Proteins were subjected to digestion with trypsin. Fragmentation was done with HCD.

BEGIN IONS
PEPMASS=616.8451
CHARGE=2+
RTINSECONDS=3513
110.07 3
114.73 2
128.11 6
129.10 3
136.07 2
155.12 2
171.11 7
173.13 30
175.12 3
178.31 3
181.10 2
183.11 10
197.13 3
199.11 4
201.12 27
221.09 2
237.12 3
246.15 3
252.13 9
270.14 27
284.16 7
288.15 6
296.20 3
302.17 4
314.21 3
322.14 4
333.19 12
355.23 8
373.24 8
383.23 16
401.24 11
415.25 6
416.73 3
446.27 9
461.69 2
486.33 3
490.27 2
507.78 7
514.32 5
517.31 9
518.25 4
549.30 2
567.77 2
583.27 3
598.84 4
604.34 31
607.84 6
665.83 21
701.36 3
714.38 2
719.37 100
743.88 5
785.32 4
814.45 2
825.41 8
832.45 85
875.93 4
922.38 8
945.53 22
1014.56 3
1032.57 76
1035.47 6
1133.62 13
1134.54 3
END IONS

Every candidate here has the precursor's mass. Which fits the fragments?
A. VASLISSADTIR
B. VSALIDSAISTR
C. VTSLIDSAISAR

VTSLIDSAISAR, choice C. The counts of b and y ions that match are 3 for A, 2 for B and 16 for C.

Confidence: near certain, 99%
Fragment annotation: 173.13 (a2) | 175.12 (y1) | 183.11 (b2-18) | 201.12 (b2) | 246.15 (y2) | 270.14 (b3-18) | 284.16 (int TSL-18) | 288.15 (b3) | 296.20 (int SLI-18) | 302.17 (int TSL) | 314.21 (int SLI) | 333.19 (y3) | 373.24 (a4) | 383.23 (b4-18) | 401.24 (b4) | 415.25 (int TSLI) | 416.73 (y8^2) | 446.27 (y4) | 486.33 (a5) | 507.78 (y10-18^2) | 514.32 (b5) | 517.31 (y5) | 604.34 (y6) | 607.84 (p-18^2) | 701.36 (y7-18) | 719.37 (y7) | 814.45 (y8-18) | 832.45 (y8) | 945.53 (y9) | 1014.56 (y10-18) | 1032.57 (y10) | 1133.62 (y11)